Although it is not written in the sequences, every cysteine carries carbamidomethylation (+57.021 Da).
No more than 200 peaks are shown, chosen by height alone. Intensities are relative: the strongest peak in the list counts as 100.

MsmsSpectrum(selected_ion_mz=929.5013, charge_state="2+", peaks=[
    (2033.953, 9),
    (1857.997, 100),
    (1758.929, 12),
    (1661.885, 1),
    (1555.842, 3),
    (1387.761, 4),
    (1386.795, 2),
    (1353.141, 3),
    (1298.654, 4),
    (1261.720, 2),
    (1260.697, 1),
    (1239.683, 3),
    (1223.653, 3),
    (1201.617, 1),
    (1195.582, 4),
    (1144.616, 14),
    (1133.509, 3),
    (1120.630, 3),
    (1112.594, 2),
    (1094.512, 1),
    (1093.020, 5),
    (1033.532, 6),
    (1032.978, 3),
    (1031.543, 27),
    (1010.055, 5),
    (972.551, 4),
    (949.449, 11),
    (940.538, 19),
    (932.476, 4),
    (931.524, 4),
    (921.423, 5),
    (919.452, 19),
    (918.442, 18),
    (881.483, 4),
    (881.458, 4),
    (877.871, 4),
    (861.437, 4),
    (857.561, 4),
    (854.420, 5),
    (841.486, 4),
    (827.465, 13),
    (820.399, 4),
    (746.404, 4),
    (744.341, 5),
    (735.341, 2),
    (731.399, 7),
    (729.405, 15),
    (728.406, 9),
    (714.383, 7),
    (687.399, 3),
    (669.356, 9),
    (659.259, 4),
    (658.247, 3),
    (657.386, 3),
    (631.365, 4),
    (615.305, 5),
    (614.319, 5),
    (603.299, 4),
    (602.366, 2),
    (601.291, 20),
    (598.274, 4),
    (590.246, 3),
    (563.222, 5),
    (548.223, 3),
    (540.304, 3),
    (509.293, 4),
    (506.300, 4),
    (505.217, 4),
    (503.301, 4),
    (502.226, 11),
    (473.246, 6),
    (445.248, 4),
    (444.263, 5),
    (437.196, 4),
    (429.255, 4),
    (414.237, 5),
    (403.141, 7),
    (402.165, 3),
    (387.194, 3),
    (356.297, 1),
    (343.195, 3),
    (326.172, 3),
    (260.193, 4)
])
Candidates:
  VPEFQLLIGDDATAQLK: near certain
Modified residues: none
Precursor mass error: -0.2 ppm
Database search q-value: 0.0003
Protein: Mannose-6-phosphate isomerase (Mpi, Q924M7)
Precursor neutral mass: 1856.988 Da
Residues the ladder does not order: T13-Q15, L16-K17
Fragment annotation: 260.193: y2, 631.365: y6, 746.404: y7, 861.437: y8, 918.442: y9, 1031.543: y10, 1144.616: y11, 1661.885: y15, 1758.929: y16, 326.172: b3, 473.246: b4, 601.291: b5, 714.383: b6, 827.465: b7, 940.538: b8, 1112.594: b10, 1298.654: b12, 728.406: y7-H2O, 1239.683: y12-H2O, 1857.997: precursor, 414.237: internal TAQL, 502.226: internal PEFQ, 919.452: y9 13C

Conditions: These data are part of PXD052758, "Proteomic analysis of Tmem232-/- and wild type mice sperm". The sample was prepared from Mus musculus. Recorded for this sample: material: sperm from caudal epididymis; time: 8 weeks old; multiplexed genotypes: Tmem232 knockout and wild type. Protein digestion was performed with trypsin. Instrument | timsTOF Pro. Peaks come from MaxQuant's processed lists, in which most multiply charged fragments are given as 1+.